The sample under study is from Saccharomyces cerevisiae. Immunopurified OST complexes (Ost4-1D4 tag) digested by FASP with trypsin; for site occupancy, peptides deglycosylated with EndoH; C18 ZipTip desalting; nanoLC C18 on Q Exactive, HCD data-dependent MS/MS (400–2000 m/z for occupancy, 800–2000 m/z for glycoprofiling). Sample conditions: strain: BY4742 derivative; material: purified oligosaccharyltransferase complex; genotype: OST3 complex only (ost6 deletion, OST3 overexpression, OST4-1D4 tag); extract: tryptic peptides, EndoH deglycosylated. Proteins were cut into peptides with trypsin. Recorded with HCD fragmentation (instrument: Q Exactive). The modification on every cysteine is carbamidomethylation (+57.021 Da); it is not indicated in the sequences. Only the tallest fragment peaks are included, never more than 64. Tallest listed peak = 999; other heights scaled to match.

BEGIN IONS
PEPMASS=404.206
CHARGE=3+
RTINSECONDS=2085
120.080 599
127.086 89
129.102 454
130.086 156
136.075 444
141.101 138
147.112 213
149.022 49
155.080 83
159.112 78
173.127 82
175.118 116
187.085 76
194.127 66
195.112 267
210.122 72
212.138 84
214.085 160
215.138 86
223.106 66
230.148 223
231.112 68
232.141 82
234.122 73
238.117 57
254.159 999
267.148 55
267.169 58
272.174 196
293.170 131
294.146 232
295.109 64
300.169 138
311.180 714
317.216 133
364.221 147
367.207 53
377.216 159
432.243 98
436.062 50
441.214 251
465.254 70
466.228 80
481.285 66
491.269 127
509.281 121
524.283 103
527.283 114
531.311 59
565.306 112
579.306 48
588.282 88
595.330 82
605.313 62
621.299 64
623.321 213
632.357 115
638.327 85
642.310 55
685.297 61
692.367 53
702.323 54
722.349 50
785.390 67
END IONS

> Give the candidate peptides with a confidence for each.
RPGPTNFFM[Oxidation]K - 0.99

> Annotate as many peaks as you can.
254.16: b(2)
311.18: b(3)
120.08: imm. F
129.10: y(1)-H2O
441.21: y(3)
294.15: y(2)
230.15: y(2)-CH4SO
147.11: y(1)
623.32: b(6)
377.22: y(3)-CH4SO
130.09: y(1)-NH3
293.17: b(3)-H2O
491.27: b(5)-H2O
509.28: b(5)
524.28: y(4)-CH4SO
127.09: internal PG-CO
588.28: y(4)
638.33: y(5)-CH4SO
155.08: internal PG
595.33: a(6)
481.29: a(5)
295.11: internal FM[Oxidation]
605.31: b(6)-H2O
685.30: y(5)-NH3
702.32: y(5)

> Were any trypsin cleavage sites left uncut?
No site was missed.

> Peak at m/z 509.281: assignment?
m/z 509.281 is b(5): the first 5 residues (RPGPT), charge 1+.

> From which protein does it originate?
Putative aldehyde dehydrogenase-like protein YHR039C (MSC7, P38694), residues 217 to 226.

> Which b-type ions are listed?
b2, b3, b5 and b6.